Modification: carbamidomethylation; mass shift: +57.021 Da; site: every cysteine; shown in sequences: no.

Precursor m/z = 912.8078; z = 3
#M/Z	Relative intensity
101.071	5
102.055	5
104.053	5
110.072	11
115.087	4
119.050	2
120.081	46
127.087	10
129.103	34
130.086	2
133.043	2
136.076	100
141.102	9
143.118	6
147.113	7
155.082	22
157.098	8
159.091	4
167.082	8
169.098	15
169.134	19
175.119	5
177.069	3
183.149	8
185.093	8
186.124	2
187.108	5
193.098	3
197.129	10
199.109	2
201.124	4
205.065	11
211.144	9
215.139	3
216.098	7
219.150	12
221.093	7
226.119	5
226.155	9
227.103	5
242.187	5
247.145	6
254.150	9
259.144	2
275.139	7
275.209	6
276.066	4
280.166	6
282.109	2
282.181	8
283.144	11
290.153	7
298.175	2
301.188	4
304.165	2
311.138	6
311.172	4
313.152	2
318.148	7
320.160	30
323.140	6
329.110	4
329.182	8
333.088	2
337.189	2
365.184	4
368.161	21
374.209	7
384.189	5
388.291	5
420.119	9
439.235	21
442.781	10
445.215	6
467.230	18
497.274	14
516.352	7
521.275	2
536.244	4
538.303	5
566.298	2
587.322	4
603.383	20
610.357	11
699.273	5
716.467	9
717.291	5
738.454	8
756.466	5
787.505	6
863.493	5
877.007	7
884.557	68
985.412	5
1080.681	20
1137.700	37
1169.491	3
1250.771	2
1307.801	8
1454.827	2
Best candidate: VGYFVSGCDPSIM[Oxidation]GIGPVPAISGALKK - 99%
Molecular formula: C123H198N30O36S2 | Error: -0.4 ppm | Intensity explained: 79% | Backbone bonds with an ion: 19 of 26 | Protein: 3-ketoacyl-CoA thiolase, mitochondrial (ACAA2, P42765) | Organism: Homo sapiens | Observed mass: 2735.402 Da | Stretches of unproven order: V1-G2, S6-D9, P10-S11, P17-V18, G23-A24
Fragment assignments:
ion	m/z
y1 +K	147.113
y2 +K	275.209
y3 +L	388.291
y5 +GA	516.352
y6 +S	603.383
y7 +I	716.467
y8 +A	787.505
y9 +P	884.557
y9++	442.781
y11 +PV	1080.681
y12 +G	1137.700
y13 +I	1250.771
y14 +G	1307.801
y15 +M[Oxidation]	1454.827
b2 +VG	157.098
b3 +Y	320.160
b4 +F	467.230
b5 +V	566.298
b9	985.412
b11 +PS	1169.491
y1-NH3	130.086
a2	129.103
a4	439.235
a5	538.303
internal GP-CO	127.087
internal PA-CO	141.102
internal GP	155.082
internal PS-H2O	167.082
internal PA	169.098
internal PV-CO	169.134
internal M[Oxidation]G-CO	177.069
internal PS	185.093
internal VS	187.108
internal GY-CO	193.098
internal PV	197.129
internal SI	201.124
internal M[Oxidation]G	205.065
internal SGA	216.098
internal FV-CO	219.150
internal GY	221.093
internal LK	242.187
internal FV	247.145
internal GPV	254.150
internal CD	276.066
internal PSI-H2O	280.166
internal PAI	282.181
internal YF-CO	283.144
internal PSI	298.175
internal YF	311.138
internal IM[Oxidation]G	318.148
internal AISG	329.182
internal GCD	333.088
internal GYF	368.161
internal SGCD	420.119
internal PSIM[Oxidation]	445.215
internal PAISGA	497.274
M immonium	104.053
F immonium	120.081
C(cam) immonium	133.043
Y immonium	136.076

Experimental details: Sample from Homo sapiens. Sample conditions: material: primary macrophages; treatment: uninfected; time: 6 h; extract: phosphopeptide enrichment (iron affinity); method: Q Exactive positive DDA top10 HCD, 110 min gradient. Peptides were fragmented with HCD.